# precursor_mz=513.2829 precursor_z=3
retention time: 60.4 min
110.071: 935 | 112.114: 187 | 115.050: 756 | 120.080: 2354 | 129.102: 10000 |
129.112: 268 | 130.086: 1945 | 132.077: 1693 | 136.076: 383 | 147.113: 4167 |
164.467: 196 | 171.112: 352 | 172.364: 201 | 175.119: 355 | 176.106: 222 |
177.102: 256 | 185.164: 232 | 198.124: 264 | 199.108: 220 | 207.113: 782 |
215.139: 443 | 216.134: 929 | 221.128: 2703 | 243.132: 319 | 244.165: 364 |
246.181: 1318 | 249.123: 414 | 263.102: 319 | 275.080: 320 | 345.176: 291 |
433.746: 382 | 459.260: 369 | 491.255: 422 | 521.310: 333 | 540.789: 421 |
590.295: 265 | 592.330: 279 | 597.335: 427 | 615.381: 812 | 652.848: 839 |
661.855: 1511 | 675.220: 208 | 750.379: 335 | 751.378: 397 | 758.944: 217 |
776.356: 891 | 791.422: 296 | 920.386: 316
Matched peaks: 129.102 y(1)-H2O, 147.113 y(1), 130.086 y(1)-NH3, 661.855 y(12)++, 246.181 y(2), 110.071 immonium H, 216.134 b(2), 652.848 y(12)-H2O++, 615.381 y(6), 597.335 y(11)++, 491.255 y(9)++, 540.789 y(10)++, 433.746 y(8)++, 345.176 b(3), 590.295 b(11)++, 198.124 b(2)-H2O, 199.108 b(2)-NH3
First choice: SKELVDNHGQALVK, secure, 99%
Mods: none; Elemental formula: C66H112N20O22; Mass error: +0.6 ppm; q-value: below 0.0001; Protein: Importin N-terminal domain-containing protein (TRIADDRAFT_54772, B3RSY5)

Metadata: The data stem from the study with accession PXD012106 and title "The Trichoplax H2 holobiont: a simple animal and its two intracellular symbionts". Sample organism: Trichoplax sp. H2. Conditions of this sample: material: whole animals. Proteins were cut into peptides with trypsin. Spectra were recorded on Q Exactive using HCD fragmentation.